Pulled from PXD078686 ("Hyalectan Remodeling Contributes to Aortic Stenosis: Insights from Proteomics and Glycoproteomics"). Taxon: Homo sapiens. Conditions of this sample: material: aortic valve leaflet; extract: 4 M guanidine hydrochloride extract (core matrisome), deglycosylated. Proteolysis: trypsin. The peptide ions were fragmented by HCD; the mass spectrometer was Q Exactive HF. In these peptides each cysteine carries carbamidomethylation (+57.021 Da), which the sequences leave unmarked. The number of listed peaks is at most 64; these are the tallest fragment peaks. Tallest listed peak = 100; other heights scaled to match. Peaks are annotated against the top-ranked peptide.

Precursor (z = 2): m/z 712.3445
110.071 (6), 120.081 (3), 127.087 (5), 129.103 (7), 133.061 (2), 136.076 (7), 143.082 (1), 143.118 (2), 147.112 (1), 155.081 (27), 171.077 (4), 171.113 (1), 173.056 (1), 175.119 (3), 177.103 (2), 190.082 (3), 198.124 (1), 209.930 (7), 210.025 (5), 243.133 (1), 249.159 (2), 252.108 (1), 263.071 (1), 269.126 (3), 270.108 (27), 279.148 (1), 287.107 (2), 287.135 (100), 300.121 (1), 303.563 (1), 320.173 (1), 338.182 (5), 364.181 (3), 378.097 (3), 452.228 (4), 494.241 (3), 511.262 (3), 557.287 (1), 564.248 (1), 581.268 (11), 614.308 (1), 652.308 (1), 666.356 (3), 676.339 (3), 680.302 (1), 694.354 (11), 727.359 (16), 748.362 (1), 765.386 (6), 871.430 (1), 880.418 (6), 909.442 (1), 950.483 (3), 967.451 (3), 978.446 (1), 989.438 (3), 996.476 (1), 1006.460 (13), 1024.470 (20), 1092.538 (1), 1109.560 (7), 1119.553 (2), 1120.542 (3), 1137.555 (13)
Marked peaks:
y1 +N	133.061
y2 +G	190.082
y3 +P	287.135
b3 +LSH	338.182
b4 +N	452.228
b5 +E	581.268
b6 +L	694.354
b7 +A	765.386
b8 +D	880.418
b9 +S	967.451
b10 +G	1024.470
b11 +I	1137.555
y2-NH3	173.056
y3-H2O	269.126
y3-NH3	270.108
b3-H2O	320.173
b6-H2O	676.339
b7-NH3	748.362
b10-H2O	1006.460
b11-H2O	1119.553
a6	666.356
a10	996.476
a11	1109.560
PG-CO internal	127.087
GI-CO internal	143.118
PG internal	155.081
GI internal	171.113
EL internal	243.133
HN internal	252.108
Imm-H	110.071
Best candidate: LSHNELADSGIPGN
Confidence in the match: 99%
Competing matches: none in contention
Elemental formula: C59H94N18O23; Share of listed intensity explained: 74%; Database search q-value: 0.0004; Protein match: Lumican (LUM, P51884); Organism: Homo sapiens; Observed mass: 1422.674 Da; Termini: one end was not made by the enzyme